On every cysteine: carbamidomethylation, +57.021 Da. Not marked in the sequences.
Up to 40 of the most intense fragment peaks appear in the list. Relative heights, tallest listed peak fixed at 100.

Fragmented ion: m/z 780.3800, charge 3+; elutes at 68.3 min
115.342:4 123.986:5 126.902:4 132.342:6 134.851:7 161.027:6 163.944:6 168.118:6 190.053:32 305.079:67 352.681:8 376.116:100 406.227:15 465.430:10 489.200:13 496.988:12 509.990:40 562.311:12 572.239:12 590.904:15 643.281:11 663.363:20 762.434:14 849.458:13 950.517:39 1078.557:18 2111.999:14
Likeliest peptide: (ac)-M(ox)DALTANGTTNIQTSVTGVTASK
Confidence: 90%
Modifications: acetylation on the N-terminus and oxidation on M1; Formula: C95H163N27O39S; Calculated mass: 2338.1322 Da; Precursor mass error: -6.0 ppm; Protein match: Chromodomain Y-like protein (CDYL, Q9Y232); Location: 290-312; Organism: Homo sapiens; Neutral mass: 2338.118 Da; Residues whose order the peaks leave open: T5-I12, G18-V19, T20-K23
Ion assignments:
- b1, 190.053
- b2, 305.079
- b3, 376.116
- y4, 406.227
- b4, 489.200
- y6, 562.311
- b5-H2O, 572.239
- b6-H2O, 643.281
- y7, 663.363
- y8, 762.434
- y9, 849.458
- y10, 950.517
- y11, 1078.557

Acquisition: The sample comes from Homo sapiens. Peptide fragmentation: HCD.